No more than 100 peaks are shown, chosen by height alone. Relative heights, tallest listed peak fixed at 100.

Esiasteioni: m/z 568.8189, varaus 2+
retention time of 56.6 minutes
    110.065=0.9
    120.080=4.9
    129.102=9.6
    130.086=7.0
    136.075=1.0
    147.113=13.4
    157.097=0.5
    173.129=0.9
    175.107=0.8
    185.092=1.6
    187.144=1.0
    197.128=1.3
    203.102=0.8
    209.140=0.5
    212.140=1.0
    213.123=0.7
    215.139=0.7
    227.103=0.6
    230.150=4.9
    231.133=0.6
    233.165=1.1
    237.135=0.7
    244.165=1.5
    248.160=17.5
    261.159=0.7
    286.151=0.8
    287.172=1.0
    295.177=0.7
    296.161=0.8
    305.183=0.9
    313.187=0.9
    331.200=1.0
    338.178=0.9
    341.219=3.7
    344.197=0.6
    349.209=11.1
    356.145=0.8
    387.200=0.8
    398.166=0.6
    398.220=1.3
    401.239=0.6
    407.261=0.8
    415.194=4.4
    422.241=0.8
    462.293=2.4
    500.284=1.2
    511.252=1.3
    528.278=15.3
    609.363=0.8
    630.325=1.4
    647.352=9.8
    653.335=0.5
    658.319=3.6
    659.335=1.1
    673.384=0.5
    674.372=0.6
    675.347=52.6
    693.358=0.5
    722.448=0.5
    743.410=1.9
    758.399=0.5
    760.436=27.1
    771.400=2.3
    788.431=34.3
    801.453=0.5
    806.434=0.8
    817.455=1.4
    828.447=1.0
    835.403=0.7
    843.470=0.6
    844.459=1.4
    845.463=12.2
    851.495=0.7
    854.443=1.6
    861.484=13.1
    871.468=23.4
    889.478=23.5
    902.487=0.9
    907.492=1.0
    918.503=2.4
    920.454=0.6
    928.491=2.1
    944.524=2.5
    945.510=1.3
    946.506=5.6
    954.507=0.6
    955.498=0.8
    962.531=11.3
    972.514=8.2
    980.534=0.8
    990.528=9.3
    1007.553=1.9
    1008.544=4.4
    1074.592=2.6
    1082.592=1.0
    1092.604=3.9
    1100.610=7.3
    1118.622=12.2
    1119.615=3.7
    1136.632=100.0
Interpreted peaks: no ion series assigned
Peptide candidates: not identified

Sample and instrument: Sample details: organism: Lepyronia quadrangularis; material: spermatostyles (pooled from several males); extract: SDS-PAGE gel slice, in-gel tryptic digest; fraction: gel slice 3. Digestion enzyme: trypsin. Measured on Orbitrap Fusion Lumos.